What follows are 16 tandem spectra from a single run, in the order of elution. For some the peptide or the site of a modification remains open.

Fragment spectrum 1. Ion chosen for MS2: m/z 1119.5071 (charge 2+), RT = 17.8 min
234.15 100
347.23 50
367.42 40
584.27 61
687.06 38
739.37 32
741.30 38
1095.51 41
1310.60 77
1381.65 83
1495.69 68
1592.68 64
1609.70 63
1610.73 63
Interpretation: ADTNNINNASQNNQN[Deamidated]NYISK
Probability: 60%
Other candidates: ADTNNINNASQNNQNN[Deamidated]YISK 30%; something unlisted 10%
The site of the modification is ambiguous.
Precursor neutral mass: 2237.000 Da
Assigned peaks (first sequence): 234.15 [y2], 347.23 [y3], 739.37 [y6], 1095.51 [y9], 1310.60 [y11], 1381.65 [y12], 1495.69 [y13], 1609.70 [y14], 1592.68 [y14-17]

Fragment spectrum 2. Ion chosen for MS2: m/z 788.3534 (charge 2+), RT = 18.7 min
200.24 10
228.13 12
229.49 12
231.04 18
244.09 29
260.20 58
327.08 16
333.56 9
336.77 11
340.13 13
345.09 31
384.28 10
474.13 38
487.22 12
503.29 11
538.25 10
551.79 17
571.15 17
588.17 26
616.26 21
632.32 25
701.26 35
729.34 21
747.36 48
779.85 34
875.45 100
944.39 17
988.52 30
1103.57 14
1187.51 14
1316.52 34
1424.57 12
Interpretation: C[Pyro-carbamidomethyl]SNENIKDENEIK
Probability: 75%
Other candidates: something unlisted 25%
Precursor neutral mass: 1574.692 Da
Assigned peaks: 260.20 [y2], 503.29 [y4], 632.32 [y5], 747.36 [y6], 875.45 [y7], 988.52 [y8], 551.79 [y9^2], 231.04 [b2], 345.09 [b3], 474.13 [b4], 588.17 [b5], 701.26 [b6], 944.39 [b8], 1316.52 [b11], 729.34 [y6-18], 327.08 [b3-18], 571.15 [b5-17], 779.85 [p-17^2], 228.13 [internal NI], 244.09 [internal NE]

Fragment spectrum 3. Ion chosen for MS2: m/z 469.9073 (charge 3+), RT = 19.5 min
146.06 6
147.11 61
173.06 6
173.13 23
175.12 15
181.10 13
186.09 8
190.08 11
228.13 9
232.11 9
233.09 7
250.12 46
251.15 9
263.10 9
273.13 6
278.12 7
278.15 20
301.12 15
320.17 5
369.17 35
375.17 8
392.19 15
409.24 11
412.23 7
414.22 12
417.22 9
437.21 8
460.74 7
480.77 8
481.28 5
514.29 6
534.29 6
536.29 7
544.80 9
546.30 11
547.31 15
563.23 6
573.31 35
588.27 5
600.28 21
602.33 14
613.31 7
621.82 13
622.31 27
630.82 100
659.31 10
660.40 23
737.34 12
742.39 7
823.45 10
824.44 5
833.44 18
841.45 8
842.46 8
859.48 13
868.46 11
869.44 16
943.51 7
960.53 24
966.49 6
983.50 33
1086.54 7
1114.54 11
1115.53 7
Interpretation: FN[Deamidated]GQTTRPINMK
Probability: 99%
Other candidates: none
Backbone bonds with an ion: 9 of 11
Precursor neutral mass: 1406.700 Da
Assigned peaks: 147.11 [y1], 278.15 [y2], 392.19 [y3], 602.33 [y5], 859.48 [y7], 960.53 [y8], 480.77 [y8^2], 544.80 [y9^2], 573.31 [y10^2], 630.82 [y11^2], 263.10 [b2], 375.17 [y3-17], 842.46 [y7-17], 943.51 [y8-17], 536.29 [y9-17^2], 621.82 [y11-18^2], 622.31 [y11-17^2], 173.06 [internal N[Deamidated]G], 186.09 [internal GQ], 228.13 [internal IN]

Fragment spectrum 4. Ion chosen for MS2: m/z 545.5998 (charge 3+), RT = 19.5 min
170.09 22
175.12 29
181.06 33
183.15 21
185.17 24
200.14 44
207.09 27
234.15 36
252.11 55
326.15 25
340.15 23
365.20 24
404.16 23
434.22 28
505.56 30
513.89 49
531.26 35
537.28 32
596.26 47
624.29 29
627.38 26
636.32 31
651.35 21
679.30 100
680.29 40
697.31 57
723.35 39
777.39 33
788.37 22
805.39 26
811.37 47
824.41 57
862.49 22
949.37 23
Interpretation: HNIC[Carbamidomethyl]ATITSTTAESK selected as M+1
Probability: 90%
Other candidates: none
Backbone bonds with an ion: 9 of 14
Precursor neutral mass: 1633.778 Da (M+1 peak)
Assigned peaks: 234.15 [y2], 434.22 [y4], 636.32 [y6], 723.35 [y7], 824.41 [y8], 252.11 [b2], 365.20 [b3], 596.26 [b5], 697.31 [b6], 679.30 [b6-18], 680.29 [b6-17], 340.15 [b6-18^2]

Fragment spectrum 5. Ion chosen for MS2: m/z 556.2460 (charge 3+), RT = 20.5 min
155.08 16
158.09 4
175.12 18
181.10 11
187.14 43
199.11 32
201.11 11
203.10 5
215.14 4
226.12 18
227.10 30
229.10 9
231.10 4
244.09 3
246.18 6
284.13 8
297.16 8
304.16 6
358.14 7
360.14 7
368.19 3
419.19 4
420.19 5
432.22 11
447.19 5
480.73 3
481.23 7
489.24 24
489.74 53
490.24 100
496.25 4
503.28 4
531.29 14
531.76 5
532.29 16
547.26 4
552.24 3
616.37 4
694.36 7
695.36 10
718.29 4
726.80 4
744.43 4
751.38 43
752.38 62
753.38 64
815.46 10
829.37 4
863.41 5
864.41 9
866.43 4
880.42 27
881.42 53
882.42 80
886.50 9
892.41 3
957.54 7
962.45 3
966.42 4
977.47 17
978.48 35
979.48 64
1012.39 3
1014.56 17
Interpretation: no peptide assigned
Precursor neutral mass: 1665.716 Da

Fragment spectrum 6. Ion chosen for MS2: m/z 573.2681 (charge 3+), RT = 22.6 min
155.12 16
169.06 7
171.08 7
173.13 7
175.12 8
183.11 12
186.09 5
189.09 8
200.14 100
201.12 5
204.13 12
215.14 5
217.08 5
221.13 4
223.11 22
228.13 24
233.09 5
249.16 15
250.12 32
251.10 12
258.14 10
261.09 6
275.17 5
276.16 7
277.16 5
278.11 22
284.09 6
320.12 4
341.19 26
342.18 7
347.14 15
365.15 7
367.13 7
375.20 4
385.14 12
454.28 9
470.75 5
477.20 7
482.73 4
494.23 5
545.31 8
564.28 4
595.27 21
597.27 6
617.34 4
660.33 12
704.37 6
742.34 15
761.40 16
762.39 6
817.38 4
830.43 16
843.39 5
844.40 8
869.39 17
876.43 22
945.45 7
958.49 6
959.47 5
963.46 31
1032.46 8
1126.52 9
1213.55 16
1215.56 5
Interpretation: NINYSYSN[Deamidated]GSYLHGK
Probability: 99%
Other candidates: none
Backbone bonds with an ion: 12 of 14
Precursor neutral mass: 1716.782 Da
Assigned peaks: 204.13 [y2], 341.19 [y3], 454.28 [y4], 617.34 [y5], 704.37 [y6], 761.40 [y7], 876.43 [y8], 963.46 [y9], 1126.52 [y10], 1213.55 [y11], 228.13 [b2], 342.18 [b3], 945.45 [y9-18], 200.14 [a2], 347.14 [internal NYS-18], 365.15 [internal NYS]

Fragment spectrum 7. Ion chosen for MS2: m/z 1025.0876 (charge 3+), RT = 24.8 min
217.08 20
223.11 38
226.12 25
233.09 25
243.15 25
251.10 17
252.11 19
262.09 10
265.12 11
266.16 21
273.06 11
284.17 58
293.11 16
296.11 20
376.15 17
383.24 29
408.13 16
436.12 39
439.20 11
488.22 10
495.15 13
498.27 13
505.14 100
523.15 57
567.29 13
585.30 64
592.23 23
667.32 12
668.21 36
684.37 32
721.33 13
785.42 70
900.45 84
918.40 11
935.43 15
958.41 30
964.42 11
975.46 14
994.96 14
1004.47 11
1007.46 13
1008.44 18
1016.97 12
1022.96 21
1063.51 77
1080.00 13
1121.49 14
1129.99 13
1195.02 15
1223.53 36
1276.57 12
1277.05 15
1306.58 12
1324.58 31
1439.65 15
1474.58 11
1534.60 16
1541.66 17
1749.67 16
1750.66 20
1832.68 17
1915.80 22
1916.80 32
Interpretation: C[Pyro-carbamidomethyl]EYSYETNKPYDTDTC[Carbamidomethyl]YDTVSDVHK
Probability: 75%
Other candidates: something unlisted 25%
Precursor neutral mass: 3072.241 Da
Assigned peaks: 284.17 [y2], 383.24 [y3], 498.27 [y4], 585.30 [y5], 684.37 [y6], 785.42 [y7], 900.45 [y8], 1063.51 [y9], 1223.53 [y10], 1324.58 [y11], 1915.80 [y16], 958.41 [y16^2], 1129.99 [y19^2], 273.06 [b2], 436.12 [b3], 523.15 [b4], 1749.67 [b14], 266.16 [y2-18], 567.29 [y5-18], 1306.58 [y11-18], 1121.49 [y19-17^2], 505.14 [b4-18], 668.21 [b5-18], 1832.68 [b15-18], 408.13 [a3], 495.15 [a4], 217.08 [internal DT], 223.11 [internal YS-28], 233.09 [internal YS-18], 243.15 [internal NK], 251.10 [internal YS], 262.09 [internal TC[Carbamidomethyl]], 265.12 [internal EY-28], 293.11 [internal EY], 376.15 [internal PYD], 592.23 [internal PYDTD], 1750.66 [b14 13C], 1916.80 [y16 13C]

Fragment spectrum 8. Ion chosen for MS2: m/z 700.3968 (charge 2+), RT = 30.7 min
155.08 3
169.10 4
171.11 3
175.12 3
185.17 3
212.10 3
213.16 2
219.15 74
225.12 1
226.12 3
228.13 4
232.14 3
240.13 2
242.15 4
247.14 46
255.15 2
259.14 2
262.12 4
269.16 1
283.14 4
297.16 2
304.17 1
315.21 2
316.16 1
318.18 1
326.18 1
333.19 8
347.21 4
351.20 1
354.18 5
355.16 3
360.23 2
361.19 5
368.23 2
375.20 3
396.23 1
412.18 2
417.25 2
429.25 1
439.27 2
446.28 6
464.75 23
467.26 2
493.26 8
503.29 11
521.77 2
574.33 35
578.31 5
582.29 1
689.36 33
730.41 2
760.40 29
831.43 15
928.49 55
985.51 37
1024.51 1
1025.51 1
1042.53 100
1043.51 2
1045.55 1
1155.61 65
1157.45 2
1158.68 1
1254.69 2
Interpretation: no confident match
Precursor neutral mass: 1398.779 Da

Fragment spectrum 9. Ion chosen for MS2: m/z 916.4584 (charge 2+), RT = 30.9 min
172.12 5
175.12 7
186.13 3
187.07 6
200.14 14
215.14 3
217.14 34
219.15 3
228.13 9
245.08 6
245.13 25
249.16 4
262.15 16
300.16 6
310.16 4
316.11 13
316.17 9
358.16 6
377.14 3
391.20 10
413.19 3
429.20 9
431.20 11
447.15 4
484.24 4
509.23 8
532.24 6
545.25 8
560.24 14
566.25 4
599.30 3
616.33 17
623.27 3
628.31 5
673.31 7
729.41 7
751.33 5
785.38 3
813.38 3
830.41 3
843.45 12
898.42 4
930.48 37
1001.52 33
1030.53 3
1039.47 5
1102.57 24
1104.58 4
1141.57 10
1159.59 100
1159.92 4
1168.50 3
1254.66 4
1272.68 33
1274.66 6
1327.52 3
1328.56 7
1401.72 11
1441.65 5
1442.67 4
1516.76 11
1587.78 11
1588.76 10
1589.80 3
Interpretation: MLADELGTASNIK[Biotin]SR
Probability: 90%
Other candidates: none
Backbone bonds with an ion: 13 of 14
Precursor neutral mass: 1830.902 Da
Assigned peaks: 175.12 [y1], 262.15 [y2], 616.33 [y3], 729.41 [y4], 843.45 [y5], 930.48 [y6], 1001.52 [y7], 1102.57 [y8], 1159.59 [y9], 1272.68 [y10], 1401.72 [y11], 1516.76 [y12], 1587.78 [y13], 245.13 [b2], 316.17 [b3], 431.20 [b4], 560.24 [b5], 673.31 [b6], 599.30 [y3-17], 1141.57 [y9-18], 1254.66 [y10-18], 785.38 [y13-18^2], 413.19 [b4-18], 813.38 [b8-18], 217.14 [a2], 532.24 [a5], 187.07 [internal AD], 200.14 [internal NI-28], 228.13 [internal NI], 245.08 [internal DE], 300.16 [internal LAD], 316.11 [internal ADE], 358.16 [internal DEL]

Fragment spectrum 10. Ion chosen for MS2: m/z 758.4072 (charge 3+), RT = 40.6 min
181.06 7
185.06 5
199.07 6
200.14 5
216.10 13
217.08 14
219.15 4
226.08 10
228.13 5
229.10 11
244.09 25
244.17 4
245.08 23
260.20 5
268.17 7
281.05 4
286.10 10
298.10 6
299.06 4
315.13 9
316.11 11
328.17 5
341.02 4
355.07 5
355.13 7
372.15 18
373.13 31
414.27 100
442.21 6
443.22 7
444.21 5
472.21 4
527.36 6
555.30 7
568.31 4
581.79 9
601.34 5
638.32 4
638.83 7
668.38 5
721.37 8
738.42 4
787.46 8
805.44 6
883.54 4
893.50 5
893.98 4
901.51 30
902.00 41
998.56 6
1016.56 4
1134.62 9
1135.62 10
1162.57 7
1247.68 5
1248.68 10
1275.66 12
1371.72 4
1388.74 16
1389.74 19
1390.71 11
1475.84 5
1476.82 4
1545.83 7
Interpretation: NEAGVPMVNLLHN[Deamidated]ENIIPGIK
Probability: 90%
Other candidates: NEAGVPMVNLLHNEN[Deamidated]IIPGIK 5%
The site of the modification is ambiguous.
Backbone bonds with an ion: 12 of 20
Precursor neutral mass: 2272.200 Da
Assigned peaks (first sequence): 260.20 [y2], 414.27 [y4], 527.36 [y5], 883.54 [y8], 998.56 [y9], 1135.62 [y10], 568.31 [y10^2], 1248.68 [y11], 1475.84 [y13], 738.42 [y13^2], 902.00 [y16^2], 244.09 [b2], 315.13 [b3], 372.15 [b4], 1275.66 [b12], 638.32 [b12^2], 1390.71 [b13], 893.50 [y16-17^2], 226.08 [b2-18], 298.10 [b3-17], 355.13 [b4-17], 216.10 [a2], 200.14 [internal NL-28], 228.13 [internal NL], 229.10 [internal PM], 268.17 [internal IPG], 328.17 [internal VPM], 442.21 [internal PMVN], 472.21 [internal N[Deamidated]ENI], 555.30 [internal PMVNL], 668.38 [internal PMVNLL]

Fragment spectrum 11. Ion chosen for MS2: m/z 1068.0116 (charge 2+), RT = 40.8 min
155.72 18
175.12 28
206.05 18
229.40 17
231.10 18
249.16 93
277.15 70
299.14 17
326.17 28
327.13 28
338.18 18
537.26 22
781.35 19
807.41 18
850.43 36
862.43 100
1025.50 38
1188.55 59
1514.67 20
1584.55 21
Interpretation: YLLTEYYYYPDIFNEK selected as M+1
Probability: 90%
Other candidates: none
Backbone bonds with an ion: 6 of 15
Precursor neutral mass: 2134.009 Da (M+1 peak)
Assigned peaks: 537.26 [y4], 862.43 [y7], 1025.50 [y8], 1188.55 [y9], 1514.67 [y11], 277.15 [b2], 249.16 [a2], 231.10 [internal TE], 326.17 [internal PDI], 327.13 [internal YY]

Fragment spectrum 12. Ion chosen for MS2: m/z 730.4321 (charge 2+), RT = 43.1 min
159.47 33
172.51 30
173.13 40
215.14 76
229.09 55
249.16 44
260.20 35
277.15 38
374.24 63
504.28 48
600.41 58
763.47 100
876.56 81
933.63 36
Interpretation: ELNNLLYIINIK
Probability: 90%
Other candidates: none
Backbone bonds with an ion: 5 of 11
Precursor neutral mass: 1458.850 Da
Assigned peaks: 260.20 [y2], 374.24 [y3], 600.41 [y5], 763.47 [y6], 876.56 [y7], 215.14 [a2], 229.09 [internal NN], 249.16 [internal LY-28], 277.15 [internal LY], 504.28 [internal NLLY]

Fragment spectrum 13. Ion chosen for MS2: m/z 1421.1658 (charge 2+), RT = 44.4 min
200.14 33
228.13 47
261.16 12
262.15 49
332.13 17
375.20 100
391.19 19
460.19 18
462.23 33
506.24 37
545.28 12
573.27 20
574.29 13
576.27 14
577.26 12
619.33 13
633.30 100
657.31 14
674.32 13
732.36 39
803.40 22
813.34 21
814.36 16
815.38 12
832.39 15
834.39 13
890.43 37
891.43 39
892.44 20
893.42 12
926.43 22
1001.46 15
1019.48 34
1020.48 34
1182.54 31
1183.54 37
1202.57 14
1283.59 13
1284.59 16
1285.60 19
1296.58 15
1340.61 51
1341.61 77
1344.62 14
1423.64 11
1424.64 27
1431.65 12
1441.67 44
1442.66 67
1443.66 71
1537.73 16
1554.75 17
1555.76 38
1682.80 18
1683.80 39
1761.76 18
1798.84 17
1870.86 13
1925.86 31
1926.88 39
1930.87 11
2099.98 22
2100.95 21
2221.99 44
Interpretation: NIFMLPSLYTNDNDYIINEEYMK selected as M+1
Probability: 90%
Other candidates: none
Backbone bonds with an ion: 9 of 22
Precursor neutral mass: 2840.317 Da (M+1 peak)
Assigned peaks: 813.34 [y6], 926.43 [y7], 1202.57 [y9], 1431.65 [y11], 1761.76 [y14], 2221.99 [y18], 228.13 [b2], 375.20 [b3], 506.24 [b4], 619.33 [b5], 200.14 [a2]

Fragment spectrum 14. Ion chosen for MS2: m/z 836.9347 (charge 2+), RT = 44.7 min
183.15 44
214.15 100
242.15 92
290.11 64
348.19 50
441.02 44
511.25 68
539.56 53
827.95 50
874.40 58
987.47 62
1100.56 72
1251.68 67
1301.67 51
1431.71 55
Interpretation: QLMSLIIN[Deamidated]TFYSNK
Probability: 85%
Other candidates: something unlisted 15%
Backbone bonds with an ion: 6 of 13
Precursor neutral mass: 1671.855 Da
Assigned peaks: 348.19 [y3], 511.25 [y4], 874.40 [y7], 987.47 [y8], 1100.56 [y9], 1431.71 [y12], 242.15 [b2], 214.15 [a2]

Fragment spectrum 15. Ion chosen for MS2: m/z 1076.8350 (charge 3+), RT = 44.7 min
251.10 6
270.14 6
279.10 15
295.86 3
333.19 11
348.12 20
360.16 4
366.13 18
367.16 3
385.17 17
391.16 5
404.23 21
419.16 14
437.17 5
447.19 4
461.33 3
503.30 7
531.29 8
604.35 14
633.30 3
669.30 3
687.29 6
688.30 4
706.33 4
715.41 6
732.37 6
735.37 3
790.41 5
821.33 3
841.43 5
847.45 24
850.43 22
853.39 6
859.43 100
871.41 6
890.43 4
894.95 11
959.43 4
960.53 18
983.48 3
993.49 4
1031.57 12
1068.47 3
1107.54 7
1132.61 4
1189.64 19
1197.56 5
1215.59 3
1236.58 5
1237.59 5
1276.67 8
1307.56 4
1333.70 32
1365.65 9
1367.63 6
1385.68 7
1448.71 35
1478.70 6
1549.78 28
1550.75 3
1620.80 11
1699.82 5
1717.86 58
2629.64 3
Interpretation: DYFGGSVEIPDFSTFSLEENDYAINIER selected as M+1
Probability: 90%
Other candidates: none
Backbone bonds with an ion: 8 of 27
Precursor neutral mass: 3227.483 Da (M+1 peak)
Assigned peaks: 531.29 [y4], 715.41 [y6], 993.49 [y8], 1107.54 [y9], 1236.58 [y10], 1365.65 [y11], 1478.70 [y12], 279.10 [b2], 251.10 [a2], 1237.59 [y10 13C]

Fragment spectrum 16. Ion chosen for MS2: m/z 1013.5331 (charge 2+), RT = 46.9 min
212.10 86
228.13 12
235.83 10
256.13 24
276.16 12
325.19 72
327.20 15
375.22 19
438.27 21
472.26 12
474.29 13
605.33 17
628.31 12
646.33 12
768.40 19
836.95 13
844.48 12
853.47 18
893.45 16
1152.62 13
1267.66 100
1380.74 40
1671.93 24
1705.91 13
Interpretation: SSFPNLLN[Deamidated]GTLLYMVVEK
Probability: 90%
Other candidates: none
Backbone bonds with an ion: 8 of 17
Precursor neutral mass: 2025.052 Da
Assigned peaks: 276.16 [y2], 375.22 [y3], 474.29 [y4], 605.33 [y5], 768.40 [y6], 1152.62 [y10], 1267.66 [y11], 1380.74 [y12], 646.33 [b6], 628.31 [b6-18], 212.10 [internal PN], 325.19 [internal PNL], 438.27 [internal PNLL], 472.26 [internal FPNL]

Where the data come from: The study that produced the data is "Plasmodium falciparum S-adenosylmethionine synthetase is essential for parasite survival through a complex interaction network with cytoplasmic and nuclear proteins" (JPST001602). The study characterises S-adenosylmethionine synthetase (PfSAMS) of Plasmodium falciparum with a conditional knockdown and proximity-dependent biotin identification (BioID). Parasite lines expressing PfSAMS fused to GFP-BirA were biotin-labelled, and biotinylated proteins from schizonts or gametocytes were enriched on streptavidin and compared with controls to define the PfSAMS interaction network. Experimental condition: organism: Plasmodium falciparum; strain: NF54; extract: streptavidin pull-down of biotinylated proteins; method: nanoLC-MS/MS Orbitrap Exploris 480 DDA positive mode. The digest was prepared with trypsin. MS/MS fragmentation: HCD.